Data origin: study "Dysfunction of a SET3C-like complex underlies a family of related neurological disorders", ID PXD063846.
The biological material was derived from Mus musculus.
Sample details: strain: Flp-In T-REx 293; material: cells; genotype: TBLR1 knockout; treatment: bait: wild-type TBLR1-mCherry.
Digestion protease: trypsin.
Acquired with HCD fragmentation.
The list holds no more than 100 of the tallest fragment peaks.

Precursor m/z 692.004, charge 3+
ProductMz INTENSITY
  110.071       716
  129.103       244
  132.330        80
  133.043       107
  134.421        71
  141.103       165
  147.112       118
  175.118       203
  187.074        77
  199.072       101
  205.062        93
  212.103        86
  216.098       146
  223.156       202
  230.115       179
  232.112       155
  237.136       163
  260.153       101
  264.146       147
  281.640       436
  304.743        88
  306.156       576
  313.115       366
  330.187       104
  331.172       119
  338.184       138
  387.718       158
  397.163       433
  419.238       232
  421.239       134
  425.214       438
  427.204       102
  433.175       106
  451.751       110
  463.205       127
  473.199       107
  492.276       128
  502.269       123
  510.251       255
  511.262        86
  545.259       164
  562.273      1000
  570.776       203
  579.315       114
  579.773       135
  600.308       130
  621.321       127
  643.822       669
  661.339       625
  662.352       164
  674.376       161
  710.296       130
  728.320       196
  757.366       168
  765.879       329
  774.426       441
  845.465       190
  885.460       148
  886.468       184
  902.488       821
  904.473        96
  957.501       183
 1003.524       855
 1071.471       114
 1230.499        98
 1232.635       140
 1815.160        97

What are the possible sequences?
C[Carbamidomethyl]VHIW[Dioxidation]NTQTGALVHSYR
Certainty: 90%
Close rivals: none

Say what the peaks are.
175.118  y1
338.184  y2
425.214  y3
562.273  y4
281.640  y4++
661.339  y5
331.172  y5++
774.426  y6
387.718  y6++
845.465  y7
902.488  y8
451.751  y8++
1003.524  y9
502.269  y9++
1232.635  y11
957.501  y16++
397.163  b3
510.251  b4
728.320  b5
1071.471  b8
885.460  y8-NH3
710.296  b5-H2O
463.205  b7-H2O++
133.043  a1
232.112  a2
212.103  TQ-H2O internal
216.098  NT internal
230.115  TQ internal
237.136  VH internal
110.071  immonium H

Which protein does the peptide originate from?
F-box-like/WD repeat-containing protein TBL1XR1 (Tbl1xr1, Q8BHJ5), residues 465 to 481.

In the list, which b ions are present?
b3, b4, b5 and b8.

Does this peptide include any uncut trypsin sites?
Missed sites: 0.

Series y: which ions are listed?
y1, y2, y3, y4, y5, y6, y7, y8, y9, y11 and y16.